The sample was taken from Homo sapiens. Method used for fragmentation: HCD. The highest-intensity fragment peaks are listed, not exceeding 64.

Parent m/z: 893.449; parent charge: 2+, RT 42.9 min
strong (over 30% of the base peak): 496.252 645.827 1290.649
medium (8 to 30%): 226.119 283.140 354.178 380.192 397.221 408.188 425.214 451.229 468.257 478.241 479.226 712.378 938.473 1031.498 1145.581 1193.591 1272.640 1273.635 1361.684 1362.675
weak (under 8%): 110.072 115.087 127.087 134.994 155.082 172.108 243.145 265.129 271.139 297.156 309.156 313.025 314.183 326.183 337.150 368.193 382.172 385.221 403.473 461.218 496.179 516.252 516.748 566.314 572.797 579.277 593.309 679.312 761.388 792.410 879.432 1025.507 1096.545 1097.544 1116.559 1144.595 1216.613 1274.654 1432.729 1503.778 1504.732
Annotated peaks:
y(3) +HIQ	397.221
y(4) +A	468.257
y(6) +PF	712.378
y(8) +PE	938.473
y(9) +S	1025.507
y(10) +A	1096.545
y(11) +P	1193.591
y(12) +P	1290.649
y(12)++	645.827
y(13) +A	1361.684
y(14) +A	1432.729
y(15) +A	1503.778
b(2) +GP	155.082
b(3) +Q	283.140
b(4) +A	354.178
b(5) +A	425.214
b(6) +A	496.252
b(7) +P	593.309
b(9) +PA	761.388
y(3)-NH3	380.192
y(4)-NH3	451.229
y(12)-H2O	1272.640
y(12)-NH3	1273.635
b(3)-H2O	265.129
b(4)-NH3	337.150
b(5)-NH3	408.188
b(6)-H2O	478.241
b(6)-NH3	479.226
a(2)	127.087
a(4)	326.183
int PQ	226.119
int QAA	271.139
int PQA	297.156
int PQAA	368.193
int PPASPE	579.277
immonium H	110.072
y(10) 13C	1097.544
Hits:
1. GPQAAAPPASPEPFAHIQ, secure
Modifications: none
Chemical formula: C81H120N22O24
Matched intensity: 81%
Bond coverage: 12 of 17
Protein match: Trafficking protein particle complex subunit 12 (TRAPPC12, Q8WVT3)
Precursor neutral mass: 1784.883 Da